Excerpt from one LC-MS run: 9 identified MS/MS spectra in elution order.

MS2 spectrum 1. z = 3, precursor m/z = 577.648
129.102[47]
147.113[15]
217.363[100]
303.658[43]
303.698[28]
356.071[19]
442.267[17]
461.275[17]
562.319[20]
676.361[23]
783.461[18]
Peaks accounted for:
m/z 147.113: y(1) +K
m/z 461.275: y(5)
m/z 562.319: y(6) +T
m/z 676.361: y(7) +N
m/z 442.267: b(4)
m/z 783.461: b(7) +ILD
m/z 129.102: y(1)-H2O
Shortlist: {"LAKEILDASNNTGASVK": "good"}
Species: Streptococcus mutans

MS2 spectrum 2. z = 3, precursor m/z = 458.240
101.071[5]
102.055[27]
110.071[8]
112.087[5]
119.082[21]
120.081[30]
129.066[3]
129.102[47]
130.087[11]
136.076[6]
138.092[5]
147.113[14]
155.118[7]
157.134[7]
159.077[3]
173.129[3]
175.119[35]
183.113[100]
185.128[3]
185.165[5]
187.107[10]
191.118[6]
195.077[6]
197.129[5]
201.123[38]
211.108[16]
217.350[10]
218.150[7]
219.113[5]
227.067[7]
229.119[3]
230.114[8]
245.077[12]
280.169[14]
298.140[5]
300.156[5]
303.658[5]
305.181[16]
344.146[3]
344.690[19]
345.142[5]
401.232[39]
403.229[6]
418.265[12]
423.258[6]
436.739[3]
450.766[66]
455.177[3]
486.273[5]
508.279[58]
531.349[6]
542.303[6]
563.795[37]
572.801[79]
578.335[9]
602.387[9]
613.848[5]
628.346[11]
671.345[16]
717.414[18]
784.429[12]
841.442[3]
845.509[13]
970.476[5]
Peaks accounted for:
m/z 175.119: y(1) +R
m/z 403.229: y(3) +VE
m/z 280.169: y(4)++ +R
m/z 344.690: y(5)++ +E
m/z 401.232: y(6)++ +I
m/z 450.766: y(7)++ +V
m/z 508.279: y(8)++ +D
m/z 572.801: y(9)++ +E
m/z 229.119: b(2) +EV
m/z 970.476: b(8)
m/z 542.303: y(4)-NH3
m/z 671.345: y(5)-NH3
m/z 784.429: y(6)-NH3
m/z 563.795: y(9)-H2O++
m/z 211.108: b(2)-H2O
m/z 455.177: b(4)-H2O
m/z 102.055: a(1)
m/z 201.123: a(2)
m/z 227.067: internal ED-H2O
m/z 245.077: internal ED
m/z 344.146: internal VED
m/z 112.087: imm. R-NH3
Shortlist: {"EVEDVIERVER": "firm"}
Species: Streptococcus mutans

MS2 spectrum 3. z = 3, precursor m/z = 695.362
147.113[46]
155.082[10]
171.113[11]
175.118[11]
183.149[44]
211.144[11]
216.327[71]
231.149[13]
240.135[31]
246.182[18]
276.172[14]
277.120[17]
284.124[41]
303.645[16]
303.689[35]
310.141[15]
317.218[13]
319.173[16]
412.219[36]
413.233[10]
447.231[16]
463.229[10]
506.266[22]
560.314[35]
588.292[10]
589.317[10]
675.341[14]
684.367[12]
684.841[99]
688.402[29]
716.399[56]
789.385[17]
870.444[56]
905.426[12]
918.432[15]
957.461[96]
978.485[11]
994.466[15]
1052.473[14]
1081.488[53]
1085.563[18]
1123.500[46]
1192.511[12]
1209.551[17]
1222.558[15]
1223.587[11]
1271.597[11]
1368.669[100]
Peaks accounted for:
m/z 147.113: y(1) +K
m/z 246.182: y(2) +V
m/z 317.218: y(3) +A
m/z 684.367: y(6) +YGF
m/z 870.444: y(8) +GE
m/z 957.461: y(9) +S
m/z 1085.563: y(10) +K
m/z 1368.669: y(13) +PGE
m/z 684.841: y(13)++
m/z 978.485: y(18)++
m/z 276.172: b(2) +KF
m/z 506.266: b(4) +ET
m/z 716.399: b(6) +PI
m/z 688.402: a(6)
m/z 155.082: internal PG
m/z 171.113: internal AV
m/z 183.149: internal PI-CO
m/z 211.144: internal PI
m/z 277.120: internal FE
m/z 284.124: internal PGE
m/z 412.219: internal PGEK
Shortlist: {"KFETPIPGEKSGEYGFAVK": "firm"}
Species: Streptococcus mutans
Probably mixed in: VGTSYLEKQYENDLQGSR, 3+, precursor 696.33. Ions: y(1) 175.118, y(3) 319.173, y(4) 447.231, y(5) 560.314, y(6) 675.341, y(7) 789.385, y(8) 918.432, y(9) 1081.488, y(10) 1209.551

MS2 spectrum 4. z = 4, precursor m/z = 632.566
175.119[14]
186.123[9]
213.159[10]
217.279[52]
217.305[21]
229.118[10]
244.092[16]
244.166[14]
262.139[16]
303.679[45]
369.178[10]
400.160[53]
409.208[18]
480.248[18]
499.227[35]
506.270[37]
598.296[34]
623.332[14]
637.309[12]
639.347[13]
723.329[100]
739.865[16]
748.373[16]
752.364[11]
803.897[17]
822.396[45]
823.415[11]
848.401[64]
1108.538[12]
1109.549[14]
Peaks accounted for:
m/z 262.139: y(2) +DK
m/z 409.208: y(3) +F
m/z 480.248: y(4) +A
m/z 723.329: y(6) +NE
m/z 822.396: y(7) +V
m/z 400.160: b(3) +FDH
m/z 499.227: b(4) +V
m/z 598.296: b(5) +V
m/z 739.865: b(13)++
m/z 803.897: b(14)++ +Q
m/z 213.159: internal VL
m/z 244.092: internal DQ
Shortlist: {"FDHVVLSELHVSDQVVNEAFDK": "good"}
Species: Streptococcus mutans

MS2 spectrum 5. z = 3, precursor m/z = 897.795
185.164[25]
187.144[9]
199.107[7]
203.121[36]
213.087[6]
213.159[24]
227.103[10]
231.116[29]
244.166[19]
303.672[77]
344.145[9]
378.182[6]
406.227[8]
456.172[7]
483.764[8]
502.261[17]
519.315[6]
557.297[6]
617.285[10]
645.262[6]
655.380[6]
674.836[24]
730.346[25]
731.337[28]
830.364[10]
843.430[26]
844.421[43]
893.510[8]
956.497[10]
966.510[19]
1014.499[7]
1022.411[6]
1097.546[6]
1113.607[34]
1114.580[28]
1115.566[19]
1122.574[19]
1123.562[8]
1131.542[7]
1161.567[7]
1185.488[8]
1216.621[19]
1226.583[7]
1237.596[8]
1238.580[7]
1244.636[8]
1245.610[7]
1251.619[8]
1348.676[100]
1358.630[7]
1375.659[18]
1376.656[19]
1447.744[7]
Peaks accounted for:
m/z 406.227: y(4)
m/z 519.315: y(5) +L
m/z 893.510: y(8) +FNL
m/z 1122.574: y(10) +ND
m/z 1251.619: y(11) +E
m/z 1348.676: y(12) +P
m/z 674.836: y(12)++
m/z 1447.744: y(13) +V
m/z 213.159: b(2) +IV
m/z 655.380: b(6)
m/z 966.510: b(9) +PDV
m/z 483.764: b(9)++
m/z 1113.607: b(10) +F
m/z 557.297: b(10)++
m/z 1244.636: b(11) +M
m/z 185.164: a(2)
m/z 378.182: internal VFM
m/z 456.172: internal PEND
Shortlist: {"IVEGKQPDVFMVPENDFNLLASTK": "good"}
Species: Streptococcus mutans

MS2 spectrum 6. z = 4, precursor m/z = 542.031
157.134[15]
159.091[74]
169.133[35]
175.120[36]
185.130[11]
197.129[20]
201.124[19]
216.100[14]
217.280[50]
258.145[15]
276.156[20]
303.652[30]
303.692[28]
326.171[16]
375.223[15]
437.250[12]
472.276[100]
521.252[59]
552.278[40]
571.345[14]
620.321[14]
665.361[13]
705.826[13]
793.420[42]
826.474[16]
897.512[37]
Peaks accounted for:
m/z 175.120: y(1) +R
m/z 521.252: y(4) +TNM
m/z 620.321: y(5) +V
m/z 826.474: b(8)
m/z 897.512: b(9) +A
Shortlist: {"ASDRLIGIALGAEDYVTNMR": "good"}
Species: Streptococcus mutans

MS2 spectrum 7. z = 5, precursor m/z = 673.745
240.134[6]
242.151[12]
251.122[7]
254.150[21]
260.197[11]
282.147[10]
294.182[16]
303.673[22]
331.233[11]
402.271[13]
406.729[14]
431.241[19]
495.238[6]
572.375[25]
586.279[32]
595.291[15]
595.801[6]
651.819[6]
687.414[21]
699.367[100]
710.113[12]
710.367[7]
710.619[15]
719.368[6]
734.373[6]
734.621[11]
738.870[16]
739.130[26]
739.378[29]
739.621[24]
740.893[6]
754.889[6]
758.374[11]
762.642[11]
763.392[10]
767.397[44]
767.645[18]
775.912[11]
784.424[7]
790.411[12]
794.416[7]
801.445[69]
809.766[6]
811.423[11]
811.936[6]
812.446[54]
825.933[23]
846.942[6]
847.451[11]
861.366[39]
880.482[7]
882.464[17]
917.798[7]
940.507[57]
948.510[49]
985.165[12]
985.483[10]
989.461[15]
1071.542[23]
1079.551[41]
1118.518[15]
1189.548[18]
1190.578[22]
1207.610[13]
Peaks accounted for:
m/z 294.182: y(2) +FK
m/z 431.241: y(3) +H
m/z 861.366: y(7)
m/z 989.461: y(8) +K
m/z 495.238: y(8)++
m/z 1118.518: y(9) +E
m/z 1189.548: y(10) +A
m/z 651.819: y(11)++ +L
m/z 758.374: y(14)++ +AAA
m/z 775.912: b(14)++
m/z 282.147: b(3)-H2O
m/z 767.397: b(14)-NH3++
Shortlist: {"EAVLDSSTHIVRLEVEAAAALAEKADEDHFK": "good"}
Species: Streptococcus mutans

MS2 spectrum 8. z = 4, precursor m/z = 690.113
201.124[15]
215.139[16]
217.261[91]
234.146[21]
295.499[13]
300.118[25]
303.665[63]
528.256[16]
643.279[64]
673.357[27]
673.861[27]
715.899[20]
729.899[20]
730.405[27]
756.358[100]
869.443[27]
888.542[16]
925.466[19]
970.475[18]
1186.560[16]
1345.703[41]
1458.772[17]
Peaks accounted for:
m/z 234.146: y(2) +SK
m/z 528.256: y(4) +MY
m/z 643.279: y(5) +D
m/z 756.358: y(6) +I
m/z 869.443: y(7) +L
m/z 970.475: y(8) +T
m/z 1186.560: y(10) +SE
m/z 888.542: b(7)
m/z 1345.703: b(12)
m/z 673.357: b(12)++
m/z 1458.772: b(13) +L
m/z 729.899: b(13)++
m/z 201.124: internal IS
m/z 215.139: internal TL
m/z 673.861: b(12)++ M+1
m/z 730.405: b(13)++ M+1
Shortlist: {"KYVDRLIGVDEGLISETLIDMYSK": "good"}
Species: Streptococcus mutans

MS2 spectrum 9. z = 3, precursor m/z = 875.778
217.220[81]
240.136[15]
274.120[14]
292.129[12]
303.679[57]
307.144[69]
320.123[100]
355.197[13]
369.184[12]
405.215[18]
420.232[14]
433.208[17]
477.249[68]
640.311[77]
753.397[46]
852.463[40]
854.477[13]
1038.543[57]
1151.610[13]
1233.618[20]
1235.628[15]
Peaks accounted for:
m/z 307.144: y(2) +C(cam)K
m/z 420.232: y(3) +L
m/z 477.249: y(4) +G
m/z 640.311: y(5) +Y
m/z 753.397: y(6) +I
m/z 852.463: y(7) +V
m/z 1038.543: y(8) +W
m/z 320.123: b(3) +GDF
m/z 433.208: b(4) +I
m/z 292.129: a(3)
m/z 405.215: a(4)
m/z 274.120: internal LC(cam)
m/z 355.197: internal PSVA
Shortlist: {"GDFIQPSVAALNC(cam)TLWVIYGLC(cam)K": "good"}
Species: Streptococcus mutans

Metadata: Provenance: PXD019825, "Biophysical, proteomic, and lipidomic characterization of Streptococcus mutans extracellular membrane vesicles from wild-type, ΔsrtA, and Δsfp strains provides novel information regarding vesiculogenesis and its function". The sample was sourced from Streptococcus mutans serotype C. Cleavage enzyme: trypsin. MS/MS acquired on Q Exactive HF.